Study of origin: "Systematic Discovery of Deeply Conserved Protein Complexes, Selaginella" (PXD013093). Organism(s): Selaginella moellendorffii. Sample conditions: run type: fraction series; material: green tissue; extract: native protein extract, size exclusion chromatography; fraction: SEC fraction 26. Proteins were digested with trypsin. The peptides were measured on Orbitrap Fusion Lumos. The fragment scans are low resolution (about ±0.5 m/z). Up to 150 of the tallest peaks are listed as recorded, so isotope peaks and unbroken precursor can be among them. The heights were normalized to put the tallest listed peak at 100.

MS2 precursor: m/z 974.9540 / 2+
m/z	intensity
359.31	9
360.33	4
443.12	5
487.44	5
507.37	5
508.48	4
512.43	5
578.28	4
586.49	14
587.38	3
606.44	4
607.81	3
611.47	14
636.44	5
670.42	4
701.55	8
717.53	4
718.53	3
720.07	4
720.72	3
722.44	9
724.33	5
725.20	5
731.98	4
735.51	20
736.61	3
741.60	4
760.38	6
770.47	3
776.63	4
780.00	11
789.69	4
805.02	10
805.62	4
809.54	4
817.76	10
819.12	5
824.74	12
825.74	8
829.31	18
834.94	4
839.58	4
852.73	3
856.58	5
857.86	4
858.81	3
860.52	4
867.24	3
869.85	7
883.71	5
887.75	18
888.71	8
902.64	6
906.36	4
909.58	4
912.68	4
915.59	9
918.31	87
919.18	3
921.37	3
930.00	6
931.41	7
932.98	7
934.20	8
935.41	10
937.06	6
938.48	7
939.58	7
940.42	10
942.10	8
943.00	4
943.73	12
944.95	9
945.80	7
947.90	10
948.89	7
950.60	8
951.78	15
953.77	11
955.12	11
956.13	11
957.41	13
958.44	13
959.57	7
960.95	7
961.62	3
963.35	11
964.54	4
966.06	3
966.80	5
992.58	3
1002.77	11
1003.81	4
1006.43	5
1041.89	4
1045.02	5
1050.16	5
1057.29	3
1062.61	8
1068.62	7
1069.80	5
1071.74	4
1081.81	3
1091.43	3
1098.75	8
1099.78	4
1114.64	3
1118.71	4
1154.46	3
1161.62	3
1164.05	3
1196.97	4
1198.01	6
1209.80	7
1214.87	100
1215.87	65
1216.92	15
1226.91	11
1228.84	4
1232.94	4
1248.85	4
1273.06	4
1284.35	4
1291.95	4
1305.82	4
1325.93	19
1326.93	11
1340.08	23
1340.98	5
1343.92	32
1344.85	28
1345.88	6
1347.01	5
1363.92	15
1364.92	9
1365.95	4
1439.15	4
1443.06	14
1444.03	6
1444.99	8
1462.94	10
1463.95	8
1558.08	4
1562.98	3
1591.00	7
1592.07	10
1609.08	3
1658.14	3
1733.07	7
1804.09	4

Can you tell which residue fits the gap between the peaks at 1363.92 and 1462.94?
The spacing comes out at 99.02. That corresponds to valine (V), residue mass 99.07.

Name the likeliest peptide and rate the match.
YEVDVEPDDSVDVKPDK
Certainty: 99%

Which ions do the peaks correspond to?
y11	1214.87
y11 iso1	1215.87
y12	1343.92
y12 iso1	1344.85
b6	735.51
y12-H2O	1325.93
y8	887.75
y15^2	829.31
b12	1363.92
y5	586.49
y13	1443.06
y12-H2O iso1	1326.93
y9	1002.77
b13	1462.94
y3	359.31
b12 iso1	1364.92
y8 iso1	888.71
y6	701.55
b9	1062.61
b13 iso1	1463.95
b14	1591.00
y13 iso1	1444.03
b4	507.37
y4	487.44
b5	606.44
y9 iso1	1003.81
b11	1248.85
y14	1558.08
b6-H2O	717.53
y5 iso1	587.38
b6 iso1	736.61

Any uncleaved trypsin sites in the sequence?
There are none.

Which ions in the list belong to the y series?
y3, y4, y5, y6, y8, y9, y11, y12, y13, y14 and y15.

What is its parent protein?
Thioredoxin domain-containing protein (SELMODRAFT_79954, D8QYE7), residues 962 to 978 (other genes whose proteins hold it: 1).

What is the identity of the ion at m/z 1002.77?
The signal at m/z 1002.77 corresponds to y9, namely the last 9 residues (DSVDVKPDK), charge 1+.